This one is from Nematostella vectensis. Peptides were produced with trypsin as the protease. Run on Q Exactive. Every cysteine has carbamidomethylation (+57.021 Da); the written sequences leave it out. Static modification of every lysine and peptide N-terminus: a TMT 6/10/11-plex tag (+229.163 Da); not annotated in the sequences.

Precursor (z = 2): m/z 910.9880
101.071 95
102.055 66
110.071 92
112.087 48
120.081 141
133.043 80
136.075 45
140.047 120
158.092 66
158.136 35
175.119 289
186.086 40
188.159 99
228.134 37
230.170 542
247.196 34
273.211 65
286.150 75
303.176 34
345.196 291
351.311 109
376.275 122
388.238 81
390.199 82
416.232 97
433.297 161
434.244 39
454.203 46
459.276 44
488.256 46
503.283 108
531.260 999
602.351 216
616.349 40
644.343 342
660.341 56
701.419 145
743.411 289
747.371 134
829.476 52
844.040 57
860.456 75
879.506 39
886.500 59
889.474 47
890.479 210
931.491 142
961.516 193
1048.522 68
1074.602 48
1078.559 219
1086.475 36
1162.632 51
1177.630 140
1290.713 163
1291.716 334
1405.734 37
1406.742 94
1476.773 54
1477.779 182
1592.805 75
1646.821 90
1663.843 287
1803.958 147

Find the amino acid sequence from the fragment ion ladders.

Precursor m/z = 910.9880, charge = 2+, neutral mass = 1819.961 Da.

The y series is read from the C-terminus and starts from water plus a proton (19.018):
y1 175.119: +156.101 = R
y2 303.176: +128.057 = Q
y4 488.256: +185.080 = a gap that may be A + N, or G + Q (this step gives no order)
y6 660.341: +172.085 = a gap that may be A + T (this step gives no order)
y7 747.371: +87.030 = S
y8 860.456: +113.085 = L/I
y9 931.491: +71.035 = A
y10 1078.559: +147.068 = F
y11 1177.630: +99.071 = V
y12 1290.713: +113.083 = L/I
y13 1405.734: +115.021 = D
y14 1476.773: +71.039 = A
Remainder from the last y ion to MH+: 344.20 = D with the terminal +229.16

b series (read from the N-terminus; start 1.007, a proton):
b1 345.196: +344.189 = D with the terminal +229.16
b2 416.232: +71.036 = A
b3 531.260: +115.028 = D
b4 644.343: +113.083 = L/I
b5 743.411: +99.068 = V
b6 890.479: +147.068 = F
b7 961.516: +71.037 = A
b8 1074.602: +113.086 = L/I

Result: DADLVFALS[172.085][185.080]QR, incomplete where a mass is shown. L stands for leucine or isoleucine, which have the same mass.

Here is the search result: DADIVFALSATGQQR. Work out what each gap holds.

AT accounts for the 172.085 gap (calc. 172.085).
GQ accounts for the 185.080 gap (calc. 185.080).
Its calculated mass is 1819.963 Da, and the precursor gives 1819.961.

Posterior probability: 0.99
Peak annotations: 101.07 (Q immonium), 112.09 (R-NH3 immonium), 120.08 (F immonium), 158.09 (y1-NH3), 175.12 (y1), 186.09 (GQ internal), 230.17 (tag ion), 286.15 (y2-NH3), 303.18 (y2), 345.20 (b1), 388.24 (a2), 416.23 (b2), 488.26 (y4), 531.26 (b3), 616.35 (a4), 644.34 (b4), 660.34 (y6), 743.41 (b5), 747.37 (y7), 860.46 (y8), 890.48 (b6), 931.49 (y9), 961.52 (b7), 1074.60 (b8), 1078.56 (y10), 1177.63 (y11), 1290.71 (y12), 1405.73 (y13), 1476.77 (y14)